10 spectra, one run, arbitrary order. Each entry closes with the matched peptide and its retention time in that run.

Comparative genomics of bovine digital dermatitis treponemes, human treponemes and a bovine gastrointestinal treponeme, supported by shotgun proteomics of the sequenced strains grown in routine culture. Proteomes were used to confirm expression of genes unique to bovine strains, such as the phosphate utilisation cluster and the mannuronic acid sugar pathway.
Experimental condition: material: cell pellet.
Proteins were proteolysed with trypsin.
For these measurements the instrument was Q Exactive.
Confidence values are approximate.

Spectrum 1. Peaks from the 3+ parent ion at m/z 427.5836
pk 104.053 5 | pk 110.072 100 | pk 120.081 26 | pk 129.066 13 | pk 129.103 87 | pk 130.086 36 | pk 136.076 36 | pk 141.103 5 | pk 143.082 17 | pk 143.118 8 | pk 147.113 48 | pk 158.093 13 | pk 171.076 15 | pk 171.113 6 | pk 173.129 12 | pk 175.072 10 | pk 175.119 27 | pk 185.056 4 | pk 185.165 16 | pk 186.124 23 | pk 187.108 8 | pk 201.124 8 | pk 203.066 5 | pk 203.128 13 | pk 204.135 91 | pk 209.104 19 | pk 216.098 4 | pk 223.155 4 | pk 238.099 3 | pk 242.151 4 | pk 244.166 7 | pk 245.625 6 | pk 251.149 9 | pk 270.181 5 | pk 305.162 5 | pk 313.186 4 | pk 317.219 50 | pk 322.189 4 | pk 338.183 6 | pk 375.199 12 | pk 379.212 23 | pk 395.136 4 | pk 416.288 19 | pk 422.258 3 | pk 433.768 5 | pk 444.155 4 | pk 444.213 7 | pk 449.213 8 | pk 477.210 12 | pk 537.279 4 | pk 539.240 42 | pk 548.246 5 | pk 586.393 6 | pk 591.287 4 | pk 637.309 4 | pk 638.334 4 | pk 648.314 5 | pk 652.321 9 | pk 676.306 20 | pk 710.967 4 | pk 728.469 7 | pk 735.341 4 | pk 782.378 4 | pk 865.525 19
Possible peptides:
1. NTSLHAAGIVIGK: 0.99
Annotated peaks:
ion	m/z
imm H	110.072
y1-H2O	129.103
y1-NH3	130.086
y1	147.113
y2-H2O	186.124
y2-NH3	187.108
y2	204.135
b2	216.098
int. AGI	242.151
int. GIV	270.181
int. AAGI	313.186
y3	317.219
int. LHA	322.189
int. SLH	338.183
y4	416.288
y6	586.393
y8	728.469
b8-NH3	735.341
y9	865.525
RT: 34.9 min

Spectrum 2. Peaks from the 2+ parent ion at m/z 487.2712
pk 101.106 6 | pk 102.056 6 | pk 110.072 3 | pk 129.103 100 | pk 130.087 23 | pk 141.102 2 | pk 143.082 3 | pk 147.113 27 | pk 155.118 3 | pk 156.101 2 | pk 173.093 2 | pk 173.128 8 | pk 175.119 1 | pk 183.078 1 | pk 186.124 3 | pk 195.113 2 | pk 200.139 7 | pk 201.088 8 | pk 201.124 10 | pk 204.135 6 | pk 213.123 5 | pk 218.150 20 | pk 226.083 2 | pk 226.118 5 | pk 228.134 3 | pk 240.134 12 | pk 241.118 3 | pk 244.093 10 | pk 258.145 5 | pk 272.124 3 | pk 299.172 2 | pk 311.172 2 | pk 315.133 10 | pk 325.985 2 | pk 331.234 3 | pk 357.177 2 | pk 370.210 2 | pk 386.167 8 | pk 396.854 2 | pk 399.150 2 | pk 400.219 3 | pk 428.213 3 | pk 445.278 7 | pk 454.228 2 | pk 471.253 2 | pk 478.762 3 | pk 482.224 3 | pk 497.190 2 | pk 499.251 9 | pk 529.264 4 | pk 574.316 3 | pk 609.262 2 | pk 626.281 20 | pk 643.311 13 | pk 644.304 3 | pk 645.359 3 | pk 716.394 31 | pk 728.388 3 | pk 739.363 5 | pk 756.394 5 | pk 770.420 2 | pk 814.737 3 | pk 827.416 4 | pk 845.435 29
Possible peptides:
1. KEAAENLAK: 0.99
Annotated peaks:
ion	m/z
a1	101.106
imm E	102.056
y1-H2O	129.103
y1-NH3	130.087
int. AA	143.082
y1	147.113
int. EA-CO	173.093
int. EA-H2O	183.078
y2-H2O	200.139
int. EA	201.088
y2-NH3	201.124
y2	218.150
int. EN-H2O	226.083
int. NL	228.134
b2-H2O	240.134
b2-NH3	241.118
int. EN	244.093
b2	258.145
int. EAA	272.124
int. NLA	299.172
b3-H2O	311.172
int. AEN	315.133
y3	331.234
int. ENL	357.177
int. AAEN	386.167
b4	400.219
int. AENL	428.213
y4	445.278
parent-NH3++	478.762
b5	529.264
y5	574.316
b6-NH3	626.281
b6	643.311
y6	645.359
y7	716.394
b7-NH3	739.363
b7	756.394
b8	827.416
y8	845.435
RT: 14.6 min

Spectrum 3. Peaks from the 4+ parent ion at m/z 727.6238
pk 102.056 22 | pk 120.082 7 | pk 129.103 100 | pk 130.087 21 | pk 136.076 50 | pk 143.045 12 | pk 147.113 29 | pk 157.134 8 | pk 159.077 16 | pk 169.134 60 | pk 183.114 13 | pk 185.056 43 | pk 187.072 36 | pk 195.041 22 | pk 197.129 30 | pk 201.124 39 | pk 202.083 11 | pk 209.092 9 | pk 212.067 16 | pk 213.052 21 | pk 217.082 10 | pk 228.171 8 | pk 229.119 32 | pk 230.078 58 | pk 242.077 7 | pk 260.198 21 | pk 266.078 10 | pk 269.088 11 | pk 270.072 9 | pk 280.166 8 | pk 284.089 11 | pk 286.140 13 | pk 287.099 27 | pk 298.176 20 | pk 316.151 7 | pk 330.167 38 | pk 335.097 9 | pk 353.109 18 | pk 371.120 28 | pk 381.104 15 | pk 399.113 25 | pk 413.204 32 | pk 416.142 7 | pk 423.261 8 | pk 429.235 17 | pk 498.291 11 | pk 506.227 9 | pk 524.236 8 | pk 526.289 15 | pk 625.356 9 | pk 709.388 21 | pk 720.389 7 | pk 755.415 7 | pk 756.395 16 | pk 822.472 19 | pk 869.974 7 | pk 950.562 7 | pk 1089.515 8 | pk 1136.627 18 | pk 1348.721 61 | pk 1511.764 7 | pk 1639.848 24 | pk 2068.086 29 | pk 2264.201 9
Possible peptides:
1. DNGEVEPVTDLVKYPDGEKLTNAYLK: 0.99
Annotated peaks:
ion	m/z
imm E	102.056
y1-H2O	129.103
y1-NH3	130.087
imm Y	136.076
y1	147.113
int. GE-CO	159.077
int. PV-CO	169.134
int. VT-H2O	183.114
int. GE	187.072
int. PV	197.129
int. VT	201.124
a2	202.083
b2-H2O	212.067
b2-NH3	213.052
int. TD	217.082
int. VK	228.171
int. EV	229.119
b2	230.078
y2	260.198
b3-H2O	269.088
b3-NH3	270.072
int. PVT-H2O	280.166
int. GEV	286.140
b3	287.099
int. PVT	298.176
int. VTD	316.151
int. TDL	330.167
b4-NH3	399.113
int. PVTD	413.204
b4	416.142
y3	423.261
int. VTDL	429.235
int. PVTDL	526.289
int. PVTDLV	625.356
y6	709.388
y20+++	755.415
y13++	756.395
y7	822.472
y15++	869.974
y8	950.562
y10	1136.627
y12	1348.721
y13	1511.764
y14	1639.848
y18	2068.086
y20	2264.201
RT: 58.4 min

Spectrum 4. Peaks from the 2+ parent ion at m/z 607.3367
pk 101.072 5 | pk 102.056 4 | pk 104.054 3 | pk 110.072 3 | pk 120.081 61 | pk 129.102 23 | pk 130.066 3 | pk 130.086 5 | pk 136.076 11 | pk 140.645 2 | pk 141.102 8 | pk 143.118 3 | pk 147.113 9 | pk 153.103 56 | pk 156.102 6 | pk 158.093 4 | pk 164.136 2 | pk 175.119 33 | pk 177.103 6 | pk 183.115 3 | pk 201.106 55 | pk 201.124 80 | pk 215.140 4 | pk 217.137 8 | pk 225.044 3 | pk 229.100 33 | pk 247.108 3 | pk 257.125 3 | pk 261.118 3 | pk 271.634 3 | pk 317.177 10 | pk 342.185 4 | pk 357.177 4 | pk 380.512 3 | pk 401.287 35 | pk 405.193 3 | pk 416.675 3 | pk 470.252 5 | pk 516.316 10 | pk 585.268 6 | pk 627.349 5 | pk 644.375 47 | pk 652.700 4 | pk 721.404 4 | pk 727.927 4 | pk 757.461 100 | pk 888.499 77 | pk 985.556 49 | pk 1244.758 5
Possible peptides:
1. DIPMLQDLIR: 0.99
Annotated peaks:
ion	m/z
imm Q	101.072
imm M	104.054
y1-NH3	158.093
y1	175.119
int. PM-CO	201.106
a2	201.124
int. PM	229.100
int. IPM	342.185
int. LQD	357.177
y3	401.287
y4	516.316
int. PMLQD	585.268
y5-NH3	627.349
y5	644.375
y6	757.461
y7	888.499
y8	985.556
RT: 73.5 min

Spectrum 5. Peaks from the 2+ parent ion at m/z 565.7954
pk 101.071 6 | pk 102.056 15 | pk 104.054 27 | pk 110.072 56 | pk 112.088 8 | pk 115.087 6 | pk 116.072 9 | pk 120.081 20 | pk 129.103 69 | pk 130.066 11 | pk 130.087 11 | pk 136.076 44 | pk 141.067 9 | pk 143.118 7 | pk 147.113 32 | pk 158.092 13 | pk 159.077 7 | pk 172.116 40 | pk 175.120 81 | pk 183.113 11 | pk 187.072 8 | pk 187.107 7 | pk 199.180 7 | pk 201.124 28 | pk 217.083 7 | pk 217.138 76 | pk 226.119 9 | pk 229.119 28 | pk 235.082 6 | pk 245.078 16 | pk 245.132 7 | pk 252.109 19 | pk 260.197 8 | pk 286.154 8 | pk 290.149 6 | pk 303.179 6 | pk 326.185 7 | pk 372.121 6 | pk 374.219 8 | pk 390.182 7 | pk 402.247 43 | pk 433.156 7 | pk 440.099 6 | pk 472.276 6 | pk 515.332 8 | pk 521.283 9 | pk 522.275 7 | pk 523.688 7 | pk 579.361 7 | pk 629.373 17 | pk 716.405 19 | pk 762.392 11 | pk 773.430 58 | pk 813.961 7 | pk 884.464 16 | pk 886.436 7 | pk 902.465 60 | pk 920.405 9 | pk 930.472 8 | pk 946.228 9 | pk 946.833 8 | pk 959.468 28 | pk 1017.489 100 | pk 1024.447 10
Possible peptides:
1. IDEGSNLGAVR: 0.99
Annotated peaks:
ion	m/z
imm E	102.056
imm R-NH3	112.088
y1-NH3	158.092
y1	175.120
a2	201.124
b2	229.119
y4	402.247
y5	515.332
y6	629.373
y7	716.405
y8	773.430
y9-H2O	884.464
y9	902.465
y10	1017.489
RT: 30.9 min

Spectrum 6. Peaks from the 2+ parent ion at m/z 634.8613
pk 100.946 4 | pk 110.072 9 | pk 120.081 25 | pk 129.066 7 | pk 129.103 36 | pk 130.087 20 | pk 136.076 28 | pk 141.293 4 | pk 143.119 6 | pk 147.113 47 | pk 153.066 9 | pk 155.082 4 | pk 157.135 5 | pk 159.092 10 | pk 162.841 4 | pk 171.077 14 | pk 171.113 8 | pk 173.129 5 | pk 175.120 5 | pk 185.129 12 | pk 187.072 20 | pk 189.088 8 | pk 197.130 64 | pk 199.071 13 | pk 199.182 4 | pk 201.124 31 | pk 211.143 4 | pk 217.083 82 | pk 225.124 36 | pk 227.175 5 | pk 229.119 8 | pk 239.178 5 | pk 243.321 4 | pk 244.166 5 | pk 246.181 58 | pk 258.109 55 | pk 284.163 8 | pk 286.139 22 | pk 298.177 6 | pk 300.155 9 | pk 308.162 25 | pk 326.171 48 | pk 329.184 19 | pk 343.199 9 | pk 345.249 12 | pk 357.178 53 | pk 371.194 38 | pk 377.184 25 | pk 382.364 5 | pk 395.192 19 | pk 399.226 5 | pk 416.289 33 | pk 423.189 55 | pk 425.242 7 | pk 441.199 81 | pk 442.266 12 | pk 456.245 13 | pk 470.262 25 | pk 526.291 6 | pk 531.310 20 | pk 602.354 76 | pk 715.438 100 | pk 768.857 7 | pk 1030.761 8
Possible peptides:
1. [-17.0265]-QITDIIADAVVK: 0.99
Annotated peaks:
ion	m/z
y1-H2O	129.103
y1-NH3	130.087
int. AV-CO	143.119
y1	147.113
int. IA-CO	157.135
int. AV	171.113
int. IA	185.129
int. AD	187.072
int. TD-CO	189.088
a2	197.130
int. TD-H2O	199.071
int. II-CO	199.182
int. DI-CO	201.124
int. TD	217.083
b2	225.124
int. II	227.175
int. DI	229.119
y2	246.181
int. ADA	258.109
int. DAV	286.139
a3	298.177
int. IAD	300.155
b3-H2O	308.162
b3	326.171
y3	345.249
int. ADAV	357.178
int. IADA	371.194
y4	416.289
b4-H2O	423.189
b4	441.199
y5	531.310
y6	602.354
y7	715.438
RT: 78.9 min

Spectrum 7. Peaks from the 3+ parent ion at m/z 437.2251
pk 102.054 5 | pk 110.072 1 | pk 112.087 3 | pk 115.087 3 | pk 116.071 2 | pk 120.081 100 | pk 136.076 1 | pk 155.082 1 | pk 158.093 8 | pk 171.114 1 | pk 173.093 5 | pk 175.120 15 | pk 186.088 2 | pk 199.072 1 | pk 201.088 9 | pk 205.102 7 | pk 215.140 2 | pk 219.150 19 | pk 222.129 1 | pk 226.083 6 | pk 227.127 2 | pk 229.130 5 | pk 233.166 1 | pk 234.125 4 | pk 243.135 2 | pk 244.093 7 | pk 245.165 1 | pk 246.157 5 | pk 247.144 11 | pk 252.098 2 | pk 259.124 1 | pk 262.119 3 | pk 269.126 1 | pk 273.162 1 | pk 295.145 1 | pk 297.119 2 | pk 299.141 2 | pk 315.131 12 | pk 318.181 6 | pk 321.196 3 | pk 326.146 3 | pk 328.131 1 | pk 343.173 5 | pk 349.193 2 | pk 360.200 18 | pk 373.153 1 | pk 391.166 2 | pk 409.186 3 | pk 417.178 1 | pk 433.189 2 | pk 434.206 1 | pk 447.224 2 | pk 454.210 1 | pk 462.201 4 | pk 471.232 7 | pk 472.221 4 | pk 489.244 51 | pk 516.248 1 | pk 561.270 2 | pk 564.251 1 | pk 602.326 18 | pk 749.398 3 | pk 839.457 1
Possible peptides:
1. FVAENFLENAR: 0.99
Annotated peaks:
ion	m/z
imm R-NH3	112.087
imm F	120.081
y1-NH3	158.093
int. VA	171.114
int. AE-CO	173.093
y1	175.120
int. NA	186.088
int. AE	201.088
int. LE-CO	215.140
a2	219.150
int. EN-H2O	226.083
b2-H2O	229.130
int. NF-CO	234.125
int. LE	243.135
int. EN	244.093
y2	246.157
b2	247.144
int. NF	262.119
int. AEN-H2O	297.119
int. AEN	315.131
b3	318.181
y3-NH3	343.173
y3	360.200
b4	447.224
int. AENF	462.201
y4-H2O	471.232
y4-NH3	472.221
y4	489.244
b5	561.270
y5	602.326
y6	749.398
RT: 53.2 min

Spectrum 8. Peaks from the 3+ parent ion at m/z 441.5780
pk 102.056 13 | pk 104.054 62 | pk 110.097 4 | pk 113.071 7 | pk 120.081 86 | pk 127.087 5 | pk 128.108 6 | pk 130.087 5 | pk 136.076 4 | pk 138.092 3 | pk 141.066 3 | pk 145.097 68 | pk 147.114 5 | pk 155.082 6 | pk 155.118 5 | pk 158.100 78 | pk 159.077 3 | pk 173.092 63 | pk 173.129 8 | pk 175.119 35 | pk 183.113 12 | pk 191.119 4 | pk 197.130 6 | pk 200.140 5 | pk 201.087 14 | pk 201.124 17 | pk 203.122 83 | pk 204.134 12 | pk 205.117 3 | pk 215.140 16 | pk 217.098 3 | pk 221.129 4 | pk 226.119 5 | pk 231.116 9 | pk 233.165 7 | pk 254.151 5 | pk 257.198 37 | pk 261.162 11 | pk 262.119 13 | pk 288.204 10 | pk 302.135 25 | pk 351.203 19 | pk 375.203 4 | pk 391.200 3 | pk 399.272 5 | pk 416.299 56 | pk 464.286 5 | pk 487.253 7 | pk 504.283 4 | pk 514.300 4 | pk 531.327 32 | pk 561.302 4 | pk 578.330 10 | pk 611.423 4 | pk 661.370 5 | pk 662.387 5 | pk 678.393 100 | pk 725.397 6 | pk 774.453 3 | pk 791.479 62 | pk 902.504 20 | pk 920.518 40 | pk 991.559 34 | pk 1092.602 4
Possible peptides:
1. MVTAEIFDKLR: 0.99
Annotated peaks:
ion	m/z
imm E	102.056
imm M	104.054
imm F	120.081
int. TA-CO	145.097
int. TA-H2O	155.082
int. TA	173.092
int. VT-CO	173.129
y1	175.119
int. VT-H2O	183.113
y3-NH3++	200.140
int. AE	201.087
int. VT	201.124
a2	203.122
b2	231.116
int. IF-CO	233.165
int. IF	261.162
y2	288.204
int. TAE	302.135
int. FDK	391.200
y3-NH3	399.272
y3	416.299
int. IFDK	504.283
y4-NH3	514.300
y4	531.327
y5-NH3	661.370
y5	678.393
y6-NH3	774.453
y6	791.479
y7-H2O	902.504
y7	920.518
y8	991.559
y9	1092.602
RT: 51.3 min

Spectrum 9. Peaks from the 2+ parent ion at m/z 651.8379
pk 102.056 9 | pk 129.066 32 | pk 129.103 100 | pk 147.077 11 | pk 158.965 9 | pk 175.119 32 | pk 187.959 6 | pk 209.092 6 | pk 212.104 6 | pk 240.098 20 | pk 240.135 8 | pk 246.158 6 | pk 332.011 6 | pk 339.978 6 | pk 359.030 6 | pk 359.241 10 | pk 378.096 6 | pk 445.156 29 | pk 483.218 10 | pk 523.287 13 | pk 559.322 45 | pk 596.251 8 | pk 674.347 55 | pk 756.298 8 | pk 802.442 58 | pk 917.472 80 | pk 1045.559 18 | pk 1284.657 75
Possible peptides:
1. EQKDKDAEIAR: 0.99
Annotated peaks:
ion	m/z
a1	102.056
y1	175.119
b2-H2O	240.098
y2	246.158
y3	359.241
b4-H2O	483.218
y9++	523.287
y5	559.322
y6	674.347
y7	802.442
y8	917.472
y9	1045.559
RT: 13.7 min

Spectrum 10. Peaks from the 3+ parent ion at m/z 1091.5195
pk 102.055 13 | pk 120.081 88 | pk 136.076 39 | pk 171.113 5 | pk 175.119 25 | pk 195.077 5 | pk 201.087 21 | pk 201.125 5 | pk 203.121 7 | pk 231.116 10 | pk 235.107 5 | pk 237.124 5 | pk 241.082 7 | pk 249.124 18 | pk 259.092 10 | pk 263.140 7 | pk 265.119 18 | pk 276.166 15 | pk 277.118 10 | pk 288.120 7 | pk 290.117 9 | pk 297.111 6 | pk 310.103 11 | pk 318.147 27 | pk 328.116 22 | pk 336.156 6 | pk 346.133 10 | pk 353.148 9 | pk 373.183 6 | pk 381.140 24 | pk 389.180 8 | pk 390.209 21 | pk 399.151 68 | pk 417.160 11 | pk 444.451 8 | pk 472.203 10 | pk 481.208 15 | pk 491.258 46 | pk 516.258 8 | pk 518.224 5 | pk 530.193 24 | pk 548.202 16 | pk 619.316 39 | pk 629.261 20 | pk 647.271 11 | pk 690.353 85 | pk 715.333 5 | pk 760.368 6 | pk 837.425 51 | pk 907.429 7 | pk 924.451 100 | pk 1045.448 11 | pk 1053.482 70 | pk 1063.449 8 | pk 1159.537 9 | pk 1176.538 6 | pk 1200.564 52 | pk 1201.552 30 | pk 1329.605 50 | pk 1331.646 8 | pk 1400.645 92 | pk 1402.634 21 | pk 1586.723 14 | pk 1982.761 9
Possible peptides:
1. EESAMVLTDSLVYTFSVAEFESFAQTNTR: 0.99
Annotated peaks:
ion	m/z
a1	102.055
imm F	120.081
imm Y	136.076
int. VA	171.113
y1	175.119
int. AE	201.087
int. SL	201.125
int. MV-CO	203.121
int. MV	231.116
int. FS	235.107
y4-H2O++	237.124
b2-H2O	241.082
int. TF	249.124
b2	259.092
int. VY	263.140
int. YT	265.119
y2	276.166
int. EF	277.118
int. ESA	288.120
int. SAM	290.117
int. TFS-H2O	318.147
b3-H2O	328.116
int. TFS	336.156
y3-NH3	373.183
y3	390.209
b4-H2O	399.151
b4	417.160
y4	491.258
b5-H2O	530.193
b5	548.202
y5	619.316
b6-H2O	629.261
b6	647.271
y6	690.353
y7	837.425
y8-NH3	907.429
y8	924.451
b10-H2O	1045.448
b10	1063.449
b11	1176.538
y10	1200.564
y11	1329.605
y12	1400.645
RT: 98.9 min